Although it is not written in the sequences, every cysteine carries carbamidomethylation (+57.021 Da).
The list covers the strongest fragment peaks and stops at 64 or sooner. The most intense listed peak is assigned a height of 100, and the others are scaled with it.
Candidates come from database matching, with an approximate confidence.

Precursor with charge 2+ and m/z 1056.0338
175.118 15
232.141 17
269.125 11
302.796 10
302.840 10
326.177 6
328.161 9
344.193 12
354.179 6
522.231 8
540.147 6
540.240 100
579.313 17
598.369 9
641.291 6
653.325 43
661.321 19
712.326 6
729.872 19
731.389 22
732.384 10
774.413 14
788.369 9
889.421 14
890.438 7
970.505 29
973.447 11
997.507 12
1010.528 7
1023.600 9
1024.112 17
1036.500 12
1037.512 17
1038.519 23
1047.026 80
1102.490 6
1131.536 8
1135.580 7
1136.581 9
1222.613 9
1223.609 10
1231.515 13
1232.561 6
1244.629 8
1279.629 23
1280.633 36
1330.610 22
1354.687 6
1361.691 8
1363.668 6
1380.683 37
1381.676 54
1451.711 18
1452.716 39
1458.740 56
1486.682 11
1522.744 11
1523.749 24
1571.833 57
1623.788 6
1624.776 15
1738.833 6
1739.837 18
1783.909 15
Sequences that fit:
  (+42.01)-ERPDLPPIQYEPVLCSR, probability 0.35
Explained peaks: 175.118 [y1], 731.389 [y6], 1361.691 [y11], 1458.740 [y12], 729.872 [y12^2], 1571.833 [y13], 1783.909 [y15], 970.505 [y16^2], 328.161 [b2], 540.240 [b4], 653.325 [b5], 1380.683 [b11], 522.231 [b4-18], 1363.668 [b11-17], 1047.026 [precursor-18^2], 1381.676 [b11 isotope]

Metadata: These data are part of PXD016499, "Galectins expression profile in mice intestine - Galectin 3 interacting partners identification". Taxonomy: Mus musculus. The study asks whether glycolipid- and galectin-driven (GL-Lect) endocytosis operates in mouse intestinal enterocytes. Galectins in jejunum enterocyte lysates were enriched with lactose beads and identified by MS. His-tagged galectin-3 bound to jejunum (versus PBS alone) was pulled down with Ni-NTA to identify its binding partners. Recorded for this sample: strain: C57BL/6; material: jejunum enterocytes. Digested with trypsin. Fragmentation was carried out by HCD.